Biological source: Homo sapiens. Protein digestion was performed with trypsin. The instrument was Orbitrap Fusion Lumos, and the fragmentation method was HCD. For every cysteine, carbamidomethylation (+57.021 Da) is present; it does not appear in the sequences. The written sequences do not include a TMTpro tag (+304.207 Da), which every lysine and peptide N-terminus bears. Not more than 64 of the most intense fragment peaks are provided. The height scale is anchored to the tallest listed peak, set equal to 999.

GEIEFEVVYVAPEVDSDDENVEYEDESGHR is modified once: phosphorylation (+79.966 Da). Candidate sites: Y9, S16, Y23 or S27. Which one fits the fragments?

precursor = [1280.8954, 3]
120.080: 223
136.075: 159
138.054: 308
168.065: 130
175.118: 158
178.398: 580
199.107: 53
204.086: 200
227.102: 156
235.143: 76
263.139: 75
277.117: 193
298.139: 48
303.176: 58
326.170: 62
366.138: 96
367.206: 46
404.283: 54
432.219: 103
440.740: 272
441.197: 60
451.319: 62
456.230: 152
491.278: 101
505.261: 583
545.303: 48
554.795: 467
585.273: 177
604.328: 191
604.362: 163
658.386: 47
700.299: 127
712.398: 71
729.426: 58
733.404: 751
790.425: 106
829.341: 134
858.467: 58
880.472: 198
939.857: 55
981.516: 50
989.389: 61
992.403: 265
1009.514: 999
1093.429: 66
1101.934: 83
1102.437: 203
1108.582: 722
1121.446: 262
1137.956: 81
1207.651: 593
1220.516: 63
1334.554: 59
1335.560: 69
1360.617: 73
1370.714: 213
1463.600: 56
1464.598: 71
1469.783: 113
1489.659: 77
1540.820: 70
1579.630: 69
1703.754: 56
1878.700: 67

Compatible with b9 at 1370.714, b10 at 1469.783 and b11 at 1540.820: S16. Not compatible: Y9. ion(s): y8 at 992.403, y9 at 1121.446 and y10 at 1220.516 | fits: S16 | does not fit: Y23. On the basis of y5 at 585.273, y8 at 992.403 and y9 at 1121.446, the site that fits is S16, not S27. Position of the modification: S16. Written out: GEIEFEVVYVAPEVDS[+79.9663]DDENVEYEDESGHR.

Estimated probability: 99%
What each peak is:
* 120.080 = immonium F
* 136.075 = immonium Y
* 175.118 = y1
* 199.107 = int PE-CO
* 227.102 = int PE
* 235.143 = int VY-CO
* 263.139 = int VY
* 277.117 = int EF
* 298.139 = int APE
* 326.170 = int PEV
* 441.197 = int PEVD
* 456.230 = y4
* 491.278 = b2
* 585.273 = y5
* 604.362 = b3
* 700.299 = y6
* 733.404 = b4
* 829.341 = y7
* 880.472 = b5
* 981.516 = a6
* 992.403 = y8
* 1009.514 = b6
* 1101.934 = y19-H3PO4 2+
* 1102.437 = y19-H3PO4 2+ 13C
* 1108.582 = b7
* 1121.446 = y9
* 1207.651 = b8
* 1220.516 = y10
* 1334.554 = y11
* 1335.560 = y11 13C
* 1370.714 = b9
* 1463.600 = y12
* 1464.598 = y12 13C
* 1469.783 = b10
* 1540.820 = b11